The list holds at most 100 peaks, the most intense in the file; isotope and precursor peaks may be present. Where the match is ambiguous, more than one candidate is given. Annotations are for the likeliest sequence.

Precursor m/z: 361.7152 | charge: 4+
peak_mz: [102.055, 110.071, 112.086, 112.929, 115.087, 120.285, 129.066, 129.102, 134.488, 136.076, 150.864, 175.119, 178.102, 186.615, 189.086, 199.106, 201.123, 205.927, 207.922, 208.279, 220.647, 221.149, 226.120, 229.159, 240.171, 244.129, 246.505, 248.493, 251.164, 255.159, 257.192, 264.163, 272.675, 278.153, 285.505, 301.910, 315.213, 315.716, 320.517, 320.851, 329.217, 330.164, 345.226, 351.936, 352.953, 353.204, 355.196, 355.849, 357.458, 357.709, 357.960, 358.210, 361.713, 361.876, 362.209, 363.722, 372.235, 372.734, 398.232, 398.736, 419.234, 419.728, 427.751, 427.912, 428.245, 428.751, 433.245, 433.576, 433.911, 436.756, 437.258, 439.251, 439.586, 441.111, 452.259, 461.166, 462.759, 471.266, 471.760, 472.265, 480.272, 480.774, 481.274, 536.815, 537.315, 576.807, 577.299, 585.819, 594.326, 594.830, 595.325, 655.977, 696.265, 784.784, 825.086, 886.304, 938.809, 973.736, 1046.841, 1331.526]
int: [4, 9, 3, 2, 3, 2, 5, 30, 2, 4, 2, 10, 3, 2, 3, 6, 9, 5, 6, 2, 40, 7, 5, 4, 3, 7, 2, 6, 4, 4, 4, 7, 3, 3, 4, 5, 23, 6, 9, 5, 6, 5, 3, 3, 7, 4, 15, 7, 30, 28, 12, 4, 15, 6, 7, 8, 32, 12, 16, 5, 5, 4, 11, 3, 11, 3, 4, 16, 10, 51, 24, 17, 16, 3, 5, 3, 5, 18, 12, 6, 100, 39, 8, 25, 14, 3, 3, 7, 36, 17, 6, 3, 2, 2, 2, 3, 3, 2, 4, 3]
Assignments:
480.272,y8^2
436.756,y7^2
480.774,y8^2 iso1
594.326,y10^2
372.235,y6^2
129.102,b2^2
357.458,p-NH3^4
357.709,p-NH3^4 iso1
536.815,y9^2
437.258,y7^2 iso1
315.213,y5^2
471.266,y8-H2O^2
594.830,y10^2 iso1
439.251,y11^3
439.586,y11^3 iso1
355.196,b3-NH3
361.713,p^4
537.315,y9^2 iso1
372.734,y6^2 iso1
471.760,y8-NH3^2
357.960,p-NH3^4 iso2
428.245,y7-NH3^2
427.751,y7-H2O^2
175.119,y1
201.123,IS internal
320.517,y8^3
363.722,y6-NH3^2
481.274,y8^2 iso2
585.819,y10-NH3^2
244.129,KD internal
315.716,y5^2 iso1
248.493,y6^3
472.265,y8-NH3^2 iso1
330.164,ISE internal
320.851,y8^3 iso1
102.055,immonium E
358.210,p-NH3^4 iso3
251.164,y4^2
240.171,b2-NH3
345.226,y3
112.086,immonium R-NH3
428.751,y7-NH3^2 iso1
178.102,b3-NH3^2
186.615,b3^2
Best match: KKDISENKRAVR
Confidence: 70%
Next best: KKDISQ(+0.98)NKRAVR 20%
More than one peptide fits the precursor and some of the fragments.
Observed mass: 1442.832 Da

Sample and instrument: The sample was prepared from Homo sapiens. MS/MS fragmentation: HCD.